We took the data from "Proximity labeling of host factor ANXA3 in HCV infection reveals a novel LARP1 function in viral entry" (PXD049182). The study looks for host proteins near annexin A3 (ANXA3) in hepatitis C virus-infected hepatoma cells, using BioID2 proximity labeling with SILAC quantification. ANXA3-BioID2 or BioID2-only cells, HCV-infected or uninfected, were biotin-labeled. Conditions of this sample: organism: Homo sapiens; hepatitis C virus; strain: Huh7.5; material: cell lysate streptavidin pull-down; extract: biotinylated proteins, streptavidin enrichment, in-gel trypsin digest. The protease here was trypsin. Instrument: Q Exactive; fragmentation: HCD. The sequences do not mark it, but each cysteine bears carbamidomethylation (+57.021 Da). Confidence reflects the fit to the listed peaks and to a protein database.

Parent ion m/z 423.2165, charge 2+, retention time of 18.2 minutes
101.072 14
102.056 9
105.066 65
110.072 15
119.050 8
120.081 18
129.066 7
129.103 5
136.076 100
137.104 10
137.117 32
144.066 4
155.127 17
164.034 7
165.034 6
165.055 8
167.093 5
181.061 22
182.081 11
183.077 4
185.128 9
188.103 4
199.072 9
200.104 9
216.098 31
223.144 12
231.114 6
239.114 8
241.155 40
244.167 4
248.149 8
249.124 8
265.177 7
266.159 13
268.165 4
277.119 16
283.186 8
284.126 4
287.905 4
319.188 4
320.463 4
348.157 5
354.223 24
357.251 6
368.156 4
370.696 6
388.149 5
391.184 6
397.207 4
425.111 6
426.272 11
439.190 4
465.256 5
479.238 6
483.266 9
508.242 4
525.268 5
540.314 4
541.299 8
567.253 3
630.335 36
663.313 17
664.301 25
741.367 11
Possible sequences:
* SQFEAQK[Label:13C(6)15N(2)] - confident, 99%
Modified residues: a heavy SILAC label on K7
Chemical formula: C30[13C]6H56N8[15N]2O13
Calculated mass: 844.4170 Da
Precursor error: +1.7 ppm
Matched intensity: 33%
Measured neutral mass: 844.418 Da
Residues whose order the peaks leave open: S1-Q2
What each peak is: 101.072 imm. Q; 102.056 imm. E; 120.081 imm. F; 137.117 y1-H2O; 155.127 y1; 188.103 a2; 199.072 b2-NH3; 216.098 b2; 265.177 y2-H2O; 266.159 y2-NH3; 283.186 y2; 348.157 int(FEA); 354.223 y3; 370.696 y6-H2O²⁺; 465.256 y4-H2O; 483.266 y4; 630.335 y5; 741.367 y6-NH3